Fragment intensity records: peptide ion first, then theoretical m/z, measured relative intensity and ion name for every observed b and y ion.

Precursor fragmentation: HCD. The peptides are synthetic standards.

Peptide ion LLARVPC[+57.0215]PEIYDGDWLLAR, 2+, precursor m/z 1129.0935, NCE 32
| 175.119 | 27 | [y1];
| 227.175 | 9 | [b2];
| 246.156 | 4 | [y2];
| 454.314 | 22 | [b4];
| 553.382 | 13 | [b5];
| 658.404 | 100 | [y5];
| 800.395 | 6 | [b14^2];
| 810.465 | 6 | [b7];
| 830.452 | 86 | [y7];
| 852.906 | 4 | [y14^2];
| 893.435 | 6 | [b15^2];
| 902.440 | 5 | [y15^2];
| 980.491 | 4 | [y16^2];
| 1036.561 | 10 | [b9];
| 1108.542 | 9 | [y9];
| 1149.645 | 5 | [b10];
| 1221.626 | 5 | [y10];
| 1312.708 | 5 | [b11];
| 1427.735 | 52 | [b12];
| 1447.722 | 9 | [y12];
| 1599.784 | 55 | [b14];
| 1704.805 | 29 | [y14];
| 1803.873 | 6 | [y15]

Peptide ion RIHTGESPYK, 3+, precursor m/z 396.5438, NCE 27
| 147.113 | 43 | [y1];
| 204.129 | 26 | [b3^2];
| 254.653 | 14 | [b4^2];
| 270.192 | 17 | [b2];
| 283.164 | 6 | [b5^2];
| 310.176 | 11 | [y2];
| 347.685 | 22 | [b6^2];
| 391.201 | 100 | [b7^2];
| 407.251 | 49 | [b3];
| 439.728 | 17 | [b8^2];
| 494.261 | 19 | [y4];
| 623.304 | 12 | [y5];
| 680.325 | 36 | [y6];
| 694.363 | 9 | [b6];
| 781.395 | 30 | [b7]

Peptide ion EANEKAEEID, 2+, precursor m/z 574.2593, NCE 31
| 134.045 | 42 | [y1];
| 201.087 | 14 | [b2];
| 247.129 | 40 | [y2];
| 315.130 | 5 | [b3];
| 444.173 | 5 | [b4];
| 451.199 | 8 | [b8^2];
| 572.267 | 7 | [b5];
| 643.305 | 7 | [b6];
| 704.346 | 8 | [y6];
| 772.347 | 16 | [b7];
| 833.389 | 6 | [y7];
| 901.390 | 100 | [b8];
| 947.432 | 13 | [y8];
| 1014.474 | 4 | [b9];
| 1018.469 | 2 | [y9]

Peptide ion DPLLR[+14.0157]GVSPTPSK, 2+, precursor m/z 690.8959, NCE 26
| 147.113 | 2 | [y1];
| 331.198 | 15 | [y3];
| 529.298 | 3 | [y5];
| 584.856 | 2 | [y11^2];
| 616.330 | 1 | [y6];
| 633.382 | 100 | [y12^2];
| 765.462 | 2 | [b7];
| 772.420 | 1 | [y8];
| 852.494 | 3 | [b8];
| 1050.594 | 14 | [b10];
| 1234.679 | 1 | [b12]

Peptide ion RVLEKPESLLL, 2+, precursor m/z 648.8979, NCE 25
| 245.186 | 8 | [y2];
| 256.177 | 2 | [b2];
| 369.261 | 5 | [b3];
| 426.751 | 5 | [b7^2];
| 445.302 | 1 | [y4];
| 470.267 | 6 | [b8^2];
| 498.303 | 16 | [b4];
| 526.809 | 60 | [b9^2];
| 574.345 | 32 | [y5];
| 583.351 | 100 | [b10^2];
| 626.398 | 23 | [b5];
| 671.397 | 9 | [y6];
| 799.492 | 2 | [y7];
| 852.494 | 11 | [b7];
| 939.526 | 3 | [b8];
| 1052.610 | 7 | [b9]

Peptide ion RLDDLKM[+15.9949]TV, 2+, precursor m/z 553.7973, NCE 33
| 118.086 | 3 | [y1];
| 219.134 | 19 | [y2];
| 270.192 | 2 | [b2];
| 366.169 | 7 | [y3];
| 371.216 | 2 | [b6^2];
| 385.219 | 14 | [b3];
| 444.734 | 10 | [b7^2];
| 494.264 | 2 | [y4];
| 495.258 | 14 | [b8^2];
| 500.246 | 61 | [b4];
| 607.348 | 3 | [y5];
| 613.330 | 32 | [b5];
| 741.425 | 100 | [b6];
| 888.461 | 5 | [b7]

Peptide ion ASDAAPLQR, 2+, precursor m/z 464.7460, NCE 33
| 159.076 | 35 | [b2];
| 175.119 | 23 | [y1];
| 257.161 | 10 | [y4^2];
| 274.103 | 38 | [b3];
| 303.178 | 3 | [y2];
| 345.140 | 11 | [b4];
| 416.178 | 3 | [b5];
| 416.262 | 4 | [y3];
| 513.314 | 100 | [y4];
| 584.352 | 38 | [y5];
| 655.389 | 32 | [y6];
| 770.416 | 55 | [y7]

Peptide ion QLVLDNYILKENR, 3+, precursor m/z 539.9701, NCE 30
| 175.119 | 10 | [y1];
| 242.150 | 10 | [b2];
| 289.162 | 14 | [y2];
| 330.195 | 4 | [y5^2];
| 341.218 | 6 | [b3];
| 386.737 | 5 | [y6^2];
| 418.204 | 15 | [y3];
| 468.269 | 9 | [y7^2];
| 525.291 | 34 | [y8^2];
| 546.299 | 28 | [y4];
| 582.804 | 76 | [y9^2];
| 639.346 | 100 | [y10^2];
| 659.383 | 48 | [y5];
| 683.372 | 4 | [b6];
| 688.880 | 56 | [y11^2];
| 722.396 | 17 | [b12^2];
| 745.422 | 5 | [y12^2];
| 772.468 | 20 | [y6];
| 935.531 | 5 | [y7];
| 1049.574 | 3 | [y8];
| 1164.601 | 4 | [y9]

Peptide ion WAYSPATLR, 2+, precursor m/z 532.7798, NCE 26
| 175.119 | 2 | [y1];
| 258.124 | 50 | [b2];
| 279.174 | 6 | [y5^2];
| 389.251 | 1 | [y3];
| 404.222 | 1 | [y7^2];
| 421.187 | 10 | [b3];
| 460.288 | 2 | [y4];
| 508.219 | 4 | [b4];
| 557.341 | 48 | [y5];
| 644.373 | 46 | [y6];
| 807.436 | 100 | [y7];
| 878.473 | 31 | [y8]

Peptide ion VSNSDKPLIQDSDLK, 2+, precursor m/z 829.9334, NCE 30
| 147.113 | 17 | [y1];
| 187.108 | 7 | [b2];
| 260.197 | 37 | [y2];
| 301.151 | 5 | [b3];
| 375.224 | 4 | [y3];
| 388.183 | 7 | [b4];
| 462.256 | 18 | [y4];
| 503.210 | 17 | [b5];
| 577.283 | 12 | [y5];
| 578.832 | 6 | [y10^2];
| 631.305 | 7 | [b6];
| 679.862 | 5 | [y12^2];
| 700.339 | 3 | [b13^2];
| 705.341 | 16 | [y6];
| 728.357 | 4 | [b7];
| 736.883 | 14 | [y13^2];
| 780.399 | 21 | [y14^2];
| 818.425 | 12 | [y7];
| 841.441 | 7 | [b8];
| 931.509 | 6 | [y8];
| 954.525 | 12 | [b9];
| 1028.562 | 100 | [y9];
| 1082.584 | 3 | [b10];
| 1156.657 | 16 | [y10];
| 1197.611 | 7 | [b11];
| 1271.684 | 8 | [y11];
| 1358.716 | 7 | [y12];
| 1399.670 | 19 | [b13];
| 1472.759 | 2 | [y13];
| 1512.754 | 4 | [b14]